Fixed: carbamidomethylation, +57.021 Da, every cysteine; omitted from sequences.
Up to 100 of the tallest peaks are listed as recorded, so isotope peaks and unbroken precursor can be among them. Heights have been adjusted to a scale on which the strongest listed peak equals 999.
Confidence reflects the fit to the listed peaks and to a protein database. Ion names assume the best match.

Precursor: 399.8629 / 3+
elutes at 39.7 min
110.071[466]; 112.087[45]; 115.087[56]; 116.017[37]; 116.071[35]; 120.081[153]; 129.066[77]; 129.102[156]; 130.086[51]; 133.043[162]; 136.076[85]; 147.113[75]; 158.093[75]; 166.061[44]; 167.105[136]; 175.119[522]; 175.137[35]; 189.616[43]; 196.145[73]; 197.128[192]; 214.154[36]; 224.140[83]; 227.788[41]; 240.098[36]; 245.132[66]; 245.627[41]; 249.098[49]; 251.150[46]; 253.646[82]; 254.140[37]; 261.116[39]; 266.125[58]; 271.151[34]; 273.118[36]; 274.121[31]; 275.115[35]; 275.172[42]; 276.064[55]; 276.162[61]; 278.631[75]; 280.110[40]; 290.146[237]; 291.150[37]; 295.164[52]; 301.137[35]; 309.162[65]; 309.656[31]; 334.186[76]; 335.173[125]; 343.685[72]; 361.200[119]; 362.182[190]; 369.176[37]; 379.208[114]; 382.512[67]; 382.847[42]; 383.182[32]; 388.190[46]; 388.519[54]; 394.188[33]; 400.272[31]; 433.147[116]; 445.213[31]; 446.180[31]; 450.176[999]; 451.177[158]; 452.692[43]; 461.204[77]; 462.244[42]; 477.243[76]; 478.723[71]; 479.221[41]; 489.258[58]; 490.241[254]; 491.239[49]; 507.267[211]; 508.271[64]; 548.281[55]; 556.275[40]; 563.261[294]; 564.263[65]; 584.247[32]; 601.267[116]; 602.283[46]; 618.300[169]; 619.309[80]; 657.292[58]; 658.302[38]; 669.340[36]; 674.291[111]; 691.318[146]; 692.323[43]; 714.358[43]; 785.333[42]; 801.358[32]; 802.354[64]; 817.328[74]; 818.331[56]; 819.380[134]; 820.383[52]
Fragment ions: 450.176 (y3); 175.119 (y1); 110.071 (immonium H); 563.261 (y4); 490.241 (b4-NH3); 290.146 (y2); 507.267 (b4); 362.182 (b3-NH3); 618.300 (b5-NH3); 133.043 (immonium C(cam)); 451.177 (y3 isotope); 691.318 (y5); 819.380 (y6); 361.200 (b3-H2O); 433.147 (y3-NH3); 379.208 (b3); 674.291 (y5-NH3); 224.140 (b2-H2O); 158.093 (y1-NH3); 478.723 (y7++); 245.132 (b4-H2O++); 564.263 (y4 isotope); 309.162 (b5-H2O++); 508.271 (b4 isotope); 802.354 (y6-NH3); 489.258 (b4-H2O); 266.125 (int. HQ); 276.064 (int. CD); 820.383 (y6 isotope); 251.150 (int. IH); 112.087 (immonium R-NH3); 692.323 (y5 isotope); 479.221 (y7++ isotope); 245.627 (b4-NH3++); 291.150 (y2 isotope); 254.140 (b4++); 273.118 (y2-NH3); 214.154 (a2); 394.188 (precursor-NH3+++); 309.656 (b5-NH3++); 274.121 (int. LC)
Candidates:
1. QIHQQLCDR, 99%
PTMs: only the fixed ones
Elemental formula: C48H80N18O16S
Calculated mass: 1196.5720 Da
Error: -4.3 ppm
Share of listed intensity explained: 61%
Source protein: Tubulin-specific chaperone D (Tbcd, Q8BYA0)
Location: 659-667
Protein's organism: Mus musculus
Precursor neutral mass: 1196.567 Da
Order taken from the database: Q1-I2

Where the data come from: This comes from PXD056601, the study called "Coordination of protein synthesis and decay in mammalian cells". The sample analysed here came from Mus musculus. Protease for the digest: trypsin. The spectra come from Orbitrap Exploris 480, and fragmentation was by HCD.